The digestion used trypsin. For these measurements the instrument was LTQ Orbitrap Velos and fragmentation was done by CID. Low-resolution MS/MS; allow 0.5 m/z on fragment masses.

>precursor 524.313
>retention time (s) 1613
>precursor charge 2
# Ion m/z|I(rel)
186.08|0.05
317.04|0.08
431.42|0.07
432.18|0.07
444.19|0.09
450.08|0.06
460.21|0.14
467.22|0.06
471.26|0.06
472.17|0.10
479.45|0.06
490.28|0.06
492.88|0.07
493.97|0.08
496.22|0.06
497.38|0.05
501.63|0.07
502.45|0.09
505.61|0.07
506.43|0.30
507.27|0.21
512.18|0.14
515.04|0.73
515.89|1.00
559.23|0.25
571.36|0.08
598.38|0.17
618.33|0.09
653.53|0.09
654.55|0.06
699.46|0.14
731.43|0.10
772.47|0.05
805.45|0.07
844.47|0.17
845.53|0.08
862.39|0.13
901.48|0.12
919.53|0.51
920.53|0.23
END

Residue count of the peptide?
Its length is 10 residues.

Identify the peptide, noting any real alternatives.
KGYTPLALGK
Confidence in the match: 0.99

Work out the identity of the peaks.
515.04 (prec-H2O++); 919.53 (y9); 920.53 (y9 M+1); 844.47 (b8); 598.38 (y6); 699.46 (y7); 460.21 (y9++); 862.39 (y8); 901.48 (b9); 731.43 (b7); 845.53 (b8 M+1); 432.18 (b4-H2O); 450.08 (b4)